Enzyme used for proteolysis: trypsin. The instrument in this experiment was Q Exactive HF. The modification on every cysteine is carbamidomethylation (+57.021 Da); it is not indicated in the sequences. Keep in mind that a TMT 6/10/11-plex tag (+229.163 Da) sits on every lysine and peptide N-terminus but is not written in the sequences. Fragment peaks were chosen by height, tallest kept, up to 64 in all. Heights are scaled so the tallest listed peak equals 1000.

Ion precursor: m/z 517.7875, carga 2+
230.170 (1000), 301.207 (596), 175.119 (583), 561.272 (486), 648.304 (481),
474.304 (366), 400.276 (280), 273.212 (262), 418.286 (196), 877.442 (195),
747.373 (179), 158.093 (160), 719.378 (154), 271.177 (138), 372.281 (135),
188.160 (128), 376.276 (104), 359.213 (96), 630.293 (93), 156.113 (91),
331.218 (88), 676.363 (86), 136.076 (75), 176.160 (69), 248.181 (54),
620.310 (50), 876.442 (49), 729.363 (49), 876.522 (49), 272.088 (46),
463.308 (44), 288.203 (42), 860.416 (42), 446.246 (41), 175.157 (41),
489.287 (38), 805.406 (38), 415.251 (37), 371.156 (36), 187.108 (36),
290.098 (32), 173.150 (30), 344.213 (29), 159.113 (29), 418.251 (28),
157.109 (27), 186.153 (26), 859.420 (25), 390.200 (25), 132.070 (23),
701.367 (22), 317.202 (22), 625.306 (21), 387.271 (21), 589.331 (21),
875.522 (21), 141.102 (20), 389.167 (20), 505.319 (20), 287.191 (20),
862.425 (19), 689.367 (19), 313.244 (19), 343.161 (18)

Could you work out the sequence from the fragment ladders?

Precursor neutral mass is 1033.560 Da (m/z 517.7875, charge state 2+).

The y series goes from the C-terminus, and its starting value is water plus a proton (19.018):
y1 175.119: +156.101 = R
y2 288.203: +113.084 = L/I
y3 387.271: +99.068 = V
y4 474.304: +87.033 = S
y5 589.331: +115.027 = D
y6 676.363: +87.032 = S
Subtract the last y ion from the whole peptide (MH+): 358.20 = E with the terminal +229.16

The b ions, taken from the N-terminus, build up from a proton (1.007):
b1 359.213: +358.206 = E with the terminal +229.16
b2 446.246: +87.033 = S
b3 561.272: +115.026 = D
b4 648.304: +87.032 = S
b5 747.373: +99.069 = V
Delta mass, final b ion to full peptide (MH+ minus water): 269.18 = a mass that would fit L/I + R

Calculated mass 1033.561 Da; matched peptide ESDSVLR. The steps do not tell L from I, so the letters chosen there are not shown by the ladders.

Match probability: 99%
Interpreted peaks:
157.109 → y1-H2O
158.093 → y1-NH3
159.113 → SV-CO internal
175.119 → y1
187.108 → SV internal
230.170 → intact tag
271.177 → y2-NH3
272.088 → SDS-H2O internal
288.203 → y2
290.098 → SDS internal
331.218 → a1
359.213 → b1
387.271 → y3
389.167 → SDSV internal
418.251 → a2
446.246 → b2
474.304 → y4
561.272 → b3
589.331 → y5
620.310 → a4
630.293 → b4-H2O
648.304 → b4
676.363 → y6
719.378 → a5
729.363 → b5-H2O
747.373 → b5